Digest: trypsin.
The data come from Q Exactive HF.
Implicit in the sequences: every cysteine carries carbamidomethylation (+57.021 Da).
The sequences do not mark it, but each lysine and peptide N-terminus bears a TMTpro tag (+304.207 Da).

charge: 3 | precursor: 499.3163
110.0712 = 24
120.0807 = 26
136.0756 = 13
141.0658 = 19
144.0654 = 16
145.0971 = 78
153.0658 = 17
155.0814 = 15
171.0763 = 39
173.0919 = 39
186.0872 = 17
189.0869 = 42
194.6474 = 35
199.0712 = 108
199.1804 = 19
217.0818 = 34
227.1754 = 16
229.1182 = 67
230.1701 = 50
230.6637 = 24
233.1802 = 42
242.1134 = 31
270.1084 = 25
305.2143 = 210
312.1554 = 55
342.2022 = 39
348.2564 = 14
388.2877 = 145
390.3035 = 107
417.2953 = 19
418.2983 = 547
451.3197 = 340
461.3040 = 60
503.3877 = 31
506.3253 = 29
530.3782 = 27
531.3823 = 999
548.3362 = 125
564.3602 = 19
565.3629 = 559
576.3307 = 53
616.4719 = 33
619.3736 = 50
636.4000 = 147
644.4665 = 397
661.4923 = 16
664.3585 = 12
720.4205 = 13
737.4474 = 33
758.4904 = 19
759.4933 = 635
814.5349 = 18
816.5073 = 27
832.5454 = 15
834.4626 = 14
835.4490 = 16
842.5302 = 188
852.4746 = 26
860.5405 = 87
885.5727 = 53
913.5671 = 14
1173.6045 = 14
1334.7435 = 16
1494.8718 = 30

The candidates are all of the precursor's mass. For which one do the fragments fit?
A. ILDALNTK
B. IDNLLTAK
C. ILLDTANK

C.

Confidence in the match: almost certain
Fragment annotation: TA-CO internal at 145.10, TA-H2O internal at 155.08, TA internal at 173.09, AN internal at 186.09, DT-CO internal at 189.09, DT-H2O internal at 199.07, LL-CO internal at 199.18, DT internal at 217.08, LL internal at 227.18, LD internal at 229.12, intact tag at 305.21, LLD internal at 342.20, a1+ at 390.30, b1+ at 418.30, y1+ at 451.32, a2+ at 503.39, b2+ at 531.38, y2-NH3+ at 548.34, y2+ at 565.36, a3+ at 616.47, y3-NH3+ at 619.37, y3+ at 636.40, b3+ at 644.47, y4-NH3+ at 720.42, y4+ at 737.45, b4+ at 759.49, a5+ at 832.55, y5-H2O+ at 834.46, y5-NH3+ at 835.45, b5-H2O+ at 842.53, y5+ at 852.47, b5+ at 860.54, b6-H2O+ at 913.57